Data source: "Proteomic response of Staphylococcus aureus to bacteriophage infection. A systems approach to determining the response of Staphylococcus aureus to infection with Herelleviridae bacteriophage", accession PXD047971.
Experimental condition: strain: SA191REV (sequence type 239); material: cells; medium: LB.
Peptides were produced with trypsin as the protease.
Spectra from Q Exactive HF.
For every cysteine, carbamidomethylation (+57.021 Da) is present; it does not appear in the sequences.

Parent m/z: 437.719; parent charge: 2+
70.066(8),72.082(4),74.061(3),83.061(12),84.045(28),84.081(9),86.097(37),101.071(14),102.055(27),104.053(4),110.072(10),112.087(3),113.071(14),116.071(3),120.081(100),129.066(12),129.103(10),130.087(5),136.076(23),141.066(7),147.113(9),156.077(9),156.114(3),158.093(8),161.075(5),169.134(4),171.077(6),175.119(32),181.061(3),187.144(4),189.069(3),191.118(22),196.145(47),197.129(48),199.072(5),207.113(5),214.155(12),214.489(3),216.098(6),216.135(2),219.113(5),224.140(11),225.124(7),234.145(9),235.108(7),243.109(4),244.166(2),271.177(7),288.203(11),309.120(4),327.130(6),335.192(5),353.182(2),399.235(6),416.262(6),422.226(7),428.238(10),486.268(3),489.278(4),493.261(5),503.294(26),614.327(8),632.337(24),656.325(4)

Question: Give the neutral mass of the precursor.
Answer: It comes to 873.423 Da, via (m/z − 1.00728) × 2.

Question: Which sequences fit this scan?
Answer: FAYASTSK
Estimated probability: 99%

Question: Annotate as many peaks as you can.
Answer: 74.061 = Imm-T | 84.081 = Imm-K-NH3 | 120.081 = Imm-F | 129.103 = y(1)-H2O | 130.087 = y(1)-NH3 | 136.076 = Imm-Y | 147.113 = y(1) | 191.118 = a(2) | 216.135 = y(2)-H2O | 219.113 = b(2) | 234.145 = y(2) | 335.192 = y(3) | 422.226 = y(4) | 493.261 = y(5) | 656.325 = y(6)

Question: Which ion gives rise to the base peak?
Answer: mz=120.081; ion=Imm-F; description=the immonium ion of phenylalanine

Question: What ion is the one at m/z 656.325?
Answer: At m/z 656.325: y(6), corresponding to the last 6 residues (YASTSK), charge 1+.

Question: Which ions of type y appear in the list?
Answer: y1, y2, y3, y4, y5 and y6.